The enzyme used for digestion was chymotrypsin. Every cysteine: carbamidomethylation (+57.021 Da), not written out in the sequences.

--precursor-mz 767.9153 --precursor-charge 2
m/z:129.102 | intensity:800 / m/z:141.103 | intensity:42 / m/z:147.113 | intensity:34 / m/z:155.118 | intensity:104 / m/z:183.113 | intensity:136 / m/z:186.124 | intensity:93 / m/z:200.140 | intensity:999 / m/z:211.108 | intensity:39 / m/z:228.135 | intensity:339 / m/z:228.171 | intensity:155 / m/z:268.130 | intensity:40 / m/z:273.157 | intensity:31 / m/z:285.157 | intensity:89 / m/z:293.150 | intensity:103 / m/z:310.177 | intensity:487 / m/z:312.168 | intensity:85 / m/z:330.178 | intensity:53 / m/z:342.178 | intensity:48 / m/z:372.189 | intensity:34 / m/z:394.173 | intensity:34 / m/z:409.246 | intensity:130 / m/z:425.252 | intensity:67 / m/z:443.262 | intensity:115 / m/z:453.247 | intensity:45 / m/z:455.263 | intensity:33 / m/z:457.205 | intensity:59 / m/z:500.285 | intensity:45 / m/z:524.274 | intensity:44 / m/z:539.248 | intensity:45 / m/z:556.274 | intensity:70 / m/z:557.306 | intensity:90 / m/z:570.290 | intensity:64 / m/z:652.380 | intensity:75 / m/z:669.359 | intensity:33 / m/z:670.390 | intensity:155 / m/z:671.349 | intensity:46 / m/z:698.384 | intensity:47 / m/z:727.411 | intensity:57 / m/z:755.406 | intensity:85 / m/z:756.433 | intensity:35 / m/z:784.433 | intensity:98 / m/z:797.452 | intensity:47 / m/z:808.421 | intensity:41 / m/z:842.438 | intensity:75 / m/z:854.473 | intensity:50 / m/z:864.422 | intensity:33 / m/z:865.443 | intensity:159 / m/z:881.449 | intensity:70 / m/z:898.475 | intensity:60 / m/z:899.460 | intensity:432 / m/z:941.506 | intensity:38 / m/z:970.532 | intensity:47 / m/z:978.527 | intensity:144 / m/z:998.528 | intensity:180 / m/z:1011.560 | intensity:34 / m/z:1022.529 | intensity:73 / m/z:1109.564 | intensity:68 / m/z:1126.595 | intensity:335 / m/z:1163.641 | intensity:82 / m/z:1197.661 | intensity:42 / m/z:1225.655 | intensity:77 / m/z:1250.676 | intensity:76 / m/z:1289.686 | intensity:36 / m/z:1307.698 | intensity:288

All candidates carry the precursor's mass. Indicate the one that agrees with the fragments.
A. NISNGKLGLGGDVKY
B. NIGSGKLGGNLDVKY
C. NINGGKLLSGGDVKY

It is B, NIGSGKLGGNLDVKY. b and y ions matched to peaks: 11 for A, 20 for B and 9 for C.

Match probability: 0.99
Fragment assignments: {"internal-GK": 186.124, "a2": 200.140, "b2-NH3": 211.108, "b2": 228.135, "internal-VK": 228.171, "b3-NH3": 268.130, "internal-SGK": 273.157, "b3": 285.157, "y2-NH3": 293.150, "y2": 310.177, "internal-GSGK": 330.178, "internal-LGGN": 342.178, "b4": 372.189, "y3": 409.246, "y4": 524.274, "b6": 557.306, "b7-H2O": 652.380, "b7": 670.390, "b8": 727.411, "a9": 756.433, "b9": 784.433, "y7": 808.421, "y8": 865.443, "b10-NH3": 881.449, "b10": 898.475, "y9": 978.527, "b11": 1011.560, "b12-NH3": 1109.564, "b12": 1126.595, "y11": 1163.641, "a13": 1197.661, "b13": 1225.655, "y12": 1250.676, "y13-H2O": 1289.686, "y13": 1307.698}